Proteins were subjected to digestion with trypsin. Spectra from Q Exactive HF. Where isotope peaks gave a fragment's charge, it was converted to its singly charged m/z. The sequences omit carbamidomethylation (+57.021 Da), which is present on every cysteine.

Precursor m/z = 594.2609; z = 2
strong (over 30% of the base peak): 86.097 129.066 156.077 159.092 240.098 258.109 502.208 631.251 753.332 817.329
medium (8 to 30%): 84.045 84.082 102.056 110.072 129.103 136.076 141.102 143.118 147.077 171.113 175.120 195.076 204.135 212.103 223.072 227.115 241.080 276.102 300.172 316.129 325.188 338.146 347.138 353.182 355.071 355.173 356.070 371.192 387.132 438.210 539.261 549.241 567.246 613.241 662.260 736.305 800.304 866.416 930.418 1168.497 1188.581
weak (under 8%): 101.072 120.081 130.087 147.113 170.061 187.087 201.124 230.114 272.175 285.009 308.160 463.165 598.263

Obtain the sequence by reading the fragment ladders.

Since the precursor at m/z 594.2609 has charge 2+, its neutral mass is 1186.507 Da.

y series | from C-terminus | start H2O + H+ (19.018):
y1 156.077: +137.059 = H
y2 227.115: +71.038 = A
y3 355.173: +128.058 = Q
y4 502.208: +147.035 = M(+15.99)
y5 631.251: +129.043 = E
y6 817.329: +186.078 = W
y7 930.418: +113.089 = L/I
Last y -> MH+ (whole peptide): 257.10 = a gap, perhaps A + W, or C(+57.02) + P, or E + Q

b ladder, read from the N-terminal end, beginning with a proton (1.007):
b2 258.109: +257.102 = a gap, perhaps A + W, or C(+57.02) + P, or E + Q
b3 371.192: +113.083 = L/I

Reading, N- to C-terminus: [gap 257.102]LWEM[Oxidation]QAH (unresolved stretches are given as masses). Mass does not tell L from I, so L stands for either.

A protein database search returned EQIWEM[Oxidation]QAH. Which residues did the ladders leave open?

EQ accounts for the 257.102 gap (calc. 257.101).
Whole peptide: calculated 1186.508 Da, measured 1186.507.

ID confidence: confident, 99%
Explained peaks:
y1: 156.077
y2: 227.115
y3: 355.173
y4: 502.208
y5: 631.251
y5^2: 316.129
y6: 817.329
y7: 930.418
b2: 258.109
b3: 371.192
y3-17: 338.146
y4-64: 438.210
y5-18: 613.241
y6-64: 753.332
y6-17: 800.304
y7-64: 866.416
b2-18: 240.098
b2-17: 241.080
b3-18: 353.182
b4-18: 539.261
a1: 102.056
a2: 230.114
internal IW-28: 272.175
internal M[Oxidation]Q: 276.102
internal IW: 300.172
internal M[Oxidation]QA: 347.138
internal WEM[Oxidation]: 463.165
E-18 immonium: 84.045
L/I immonium: 86.097
Q immonium: 101.072
H immonium: 110.072
W immonium: 159.092